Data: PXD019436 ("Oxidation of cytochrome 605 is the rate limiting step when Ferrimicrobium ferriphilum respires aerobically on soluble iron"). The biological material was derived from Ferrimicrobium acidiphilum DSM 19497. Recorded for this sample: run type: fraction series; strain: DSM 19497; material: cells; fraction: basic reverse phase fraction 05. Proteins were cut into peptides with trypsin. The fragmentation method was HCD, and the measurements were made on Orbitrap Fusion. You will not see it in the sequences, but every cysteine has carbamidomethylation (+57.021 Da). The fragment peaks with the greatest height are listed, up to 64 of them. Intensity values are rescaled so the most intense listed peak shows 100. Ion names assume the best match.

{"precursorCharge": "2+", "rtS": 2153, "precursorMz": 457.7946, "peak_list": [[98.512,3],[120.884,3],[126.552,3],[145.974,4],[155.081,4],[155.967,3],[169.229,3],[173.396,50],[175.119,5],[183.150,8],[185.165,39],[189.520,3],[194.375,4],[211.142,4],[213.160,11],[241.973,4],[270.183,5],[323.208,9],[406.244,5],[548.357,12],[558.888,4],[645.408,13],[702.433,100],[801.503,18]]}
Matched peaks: 175.119 = y1+; 548.357 = y4+; 645.408 = y5+; 323.208 = y5++; 702.433 = y6+; 801.503 = y7+; 213.160 = b2+; 270.183 = b3+; 185.165 = a2+; 155.081 = internal GP
Best candidate: IVGPFILR
Confidence in the match: 99%
Mods: none; Theoretical neutral mass: 913.5749 Da; Mass error: -0.3 ppm; Cleavages seen: 5 of 7; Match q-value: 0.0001; From protein: RNA polymerase-associated protein RapA (rapA, A0A0D8FVN3); Organism: Ferrimicrobium acidiphilum